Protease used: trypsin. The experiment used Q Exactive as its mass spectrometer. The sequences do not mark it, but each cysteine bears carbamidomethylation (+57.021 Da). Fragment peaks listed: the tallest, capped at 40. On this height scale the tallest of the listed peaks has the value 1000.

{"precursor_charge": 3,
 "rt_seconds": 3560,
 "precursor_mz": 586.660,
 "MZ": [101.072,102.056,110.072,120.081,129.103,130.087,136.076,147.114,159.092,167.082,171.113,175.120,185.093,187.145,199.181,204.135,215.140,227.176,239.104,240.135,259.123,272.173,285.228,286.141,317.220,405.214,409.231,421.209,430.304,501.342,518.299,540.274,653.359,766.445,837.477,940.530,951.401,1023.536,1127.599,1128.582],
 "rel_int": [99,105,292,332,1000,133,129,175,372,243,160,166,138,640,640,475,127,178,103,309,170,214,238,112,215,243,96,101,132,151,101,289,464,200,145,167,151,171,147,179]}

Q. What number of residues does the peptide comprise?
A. 15 amino acid residues.

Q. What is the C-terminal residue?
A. K, that is, lysine.

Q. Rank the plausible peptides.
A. LLEKFPNDNWALLGK
Confidence in the match: very strong, 99%
Alternatives: nothing close

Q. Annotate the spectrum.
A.
ion	m/z
imm. E	102.056
imm. F	120.081
y(1)-H2O	129.103
y(1)-NH3	130.087
y(1)	147.114
imm. W	159.092
a(2)	199.181
y(2)	204.135
b(2)	227.176
y(3)	317.220
internal EKF	405.214
y(4)	430.304
y(5)	501.342
internal LEKF	518.299
y(10)	1127.599
Probable second peptide in the scan: EMTQLHDNIAGLDAAILMHPR, charge 4, m/z 587.30; its peaks: y(1) 175.120, y(2) 272.173, y(3) 409.231, y(4) 540.274, y(5) 653.359, y(6) 766.445, y(7) 837.477